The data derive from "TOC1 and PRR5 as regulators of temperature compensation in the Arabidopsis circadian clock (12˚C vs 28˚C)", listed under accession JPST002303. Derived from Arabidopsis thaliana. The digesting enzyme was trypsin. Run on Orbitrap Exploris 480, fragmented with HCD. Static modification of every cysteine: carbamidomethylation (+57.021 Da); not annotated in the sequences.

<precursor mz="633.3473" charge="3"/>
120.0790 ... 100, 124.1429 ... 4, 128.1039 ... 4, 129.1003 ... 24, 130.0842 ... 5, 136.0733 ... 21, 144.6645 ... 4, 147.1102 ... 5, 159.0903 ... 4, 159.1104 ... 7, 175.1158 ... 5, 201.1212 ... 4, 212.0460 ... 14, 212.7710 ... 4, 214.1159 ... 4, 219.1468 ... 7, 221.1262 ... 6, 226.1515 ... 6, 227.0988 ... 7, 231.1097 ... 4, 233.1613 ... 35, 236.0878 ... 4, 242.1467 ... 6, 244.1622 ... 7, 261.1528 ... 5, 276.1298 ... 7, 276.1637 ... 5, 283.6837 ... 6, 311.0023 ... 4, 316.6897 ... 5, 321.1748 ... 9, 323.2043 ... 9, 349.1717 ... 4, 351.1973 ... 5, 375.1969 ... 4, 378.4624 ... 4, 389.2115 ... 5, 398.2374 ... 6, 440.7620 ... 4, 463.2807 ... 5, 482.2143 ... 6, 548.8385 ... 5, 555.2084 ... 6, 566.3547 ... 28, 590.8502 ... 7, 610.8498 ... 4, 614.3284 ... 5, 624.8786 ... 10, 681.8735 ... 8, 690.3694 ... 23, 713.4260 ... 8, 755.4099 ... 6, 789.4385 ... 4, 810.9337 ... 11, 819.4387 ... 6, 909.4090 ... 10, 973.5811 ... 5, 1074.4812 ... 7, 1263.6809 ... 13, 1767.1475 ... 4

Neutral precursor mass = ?
The m/z less the proton mass (1.00728), all multiplied by 3, is 1897.020 Da.

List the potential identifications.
{"FLQFVTGTSKVPLEGFK": 0.90}

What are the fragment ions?
immonium F: 120.0790
y1-H2O: 129.1003
y1-NH3: 130.0842
y1: 147.1102
internal VT: 201.1212
a2: 233.1613
internal LQ: 242.1467
b2: 261.1528
internal QF: 276.1298
y3: 351.1973
internal QFV: 375.1969
b3: 389.2115
y13++: 681.8735
y6: 690.3694
y14++: 755.4099
y7: 789.4385
y15-NH3++: 810.9337
y15++: 819.4387
y12: 1263.6809

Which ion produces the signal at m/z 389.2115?
m/z 389.2115 corresponds to b3, i.e. the first 3 residues (FLQ), charge 1+.

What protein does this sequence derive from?
E3 ubiquitin-protein ligase UPL1 (UPL1, Q8GY23), residues 3603 to 3619 (other genes whose proteins hold it: 9).

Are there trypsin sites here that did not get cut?
Uncut after K10; total 1.

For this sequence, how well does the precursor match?
We calculate m/z 633.3523, so the error is -7.8 ppm.